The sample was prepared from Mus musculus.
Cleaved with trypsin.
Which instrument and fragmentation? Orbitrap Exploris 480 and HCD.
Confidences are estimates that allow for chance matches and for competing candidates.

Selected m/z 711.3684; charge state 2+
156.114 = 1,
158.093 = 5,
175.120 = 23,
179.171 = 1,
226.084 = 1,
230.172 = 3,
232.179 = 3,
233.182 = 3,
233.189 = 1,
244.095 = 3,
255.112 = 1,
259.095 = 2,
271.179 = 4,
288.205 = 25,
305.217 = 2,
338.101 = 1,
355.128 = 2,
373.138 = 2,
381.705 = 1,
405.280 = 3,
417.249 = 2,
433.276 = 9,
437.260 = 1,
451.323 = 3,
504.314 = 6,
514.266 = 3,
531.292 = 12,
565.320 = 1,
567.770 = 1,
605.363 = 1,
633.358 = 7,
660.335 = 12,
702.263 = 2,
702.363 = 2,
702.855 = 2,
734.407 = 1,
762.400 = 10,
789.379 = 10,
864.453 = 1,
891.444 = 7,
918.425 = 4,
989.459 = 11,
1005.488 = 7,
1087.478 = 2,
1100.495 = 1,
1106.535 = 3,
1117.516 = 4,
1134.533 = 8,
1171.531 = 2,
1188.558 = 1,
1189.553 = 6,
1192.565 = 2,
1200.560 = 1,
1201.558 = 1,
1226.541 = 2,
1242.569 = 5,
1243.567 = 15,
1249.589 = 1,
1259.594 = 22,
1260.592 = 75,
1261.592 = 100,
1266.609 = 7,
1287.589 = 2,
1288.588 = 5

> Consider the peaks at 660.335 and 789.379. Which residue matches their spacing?
Gap: 129.044 | Match: glutamate (E) | Residue mass: 129.043

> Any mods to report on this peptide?
Yes. Mods: a TMTpro tag on the N-terminus.

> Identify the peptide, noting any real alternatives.
1) [+304.2071]-QAEEENELR: 0.99

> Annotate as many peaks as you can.
175.120 -> y1 | 288.205 -> y2 | 417.249 -> y3 | 531.292 -> y4 | 660.335 -> y5 | 789.379 -> y6 | 918.425 -> y7 | 989.459 -> y8 | 433.276 -> b1 | 504.314 -> b2 | 633.358 -> b3 | 762.400 -> b4 | 891.444 -> b5 | 1005.488 -> b6 | 1134.533 -> b7 | 158.093 -> y1-NH3 | 271.179 -> y2-NH3 | 514.266 -> y4-NH3 | 405.280 -> a1 | 605.363 -> a3 | 734.407 -> a4 | 1106.535 -> a7 | 702.363 -> p-H2O 2+ | 702.855 -> p-NH3 2+ | 355.128 -> EEN-H2O internal | 373.138 -> EEN internal | 305.217 -> whole tag

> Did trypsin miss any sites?
No missed sites.

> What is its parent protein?
Formin-like protein 2 (Fmnl2, A2APV2), residues 982 to 990.

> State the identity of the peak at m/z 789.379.
m/z 789.379 is assigned as y6, that is, the last 6 residues (EENELR), charge 1+.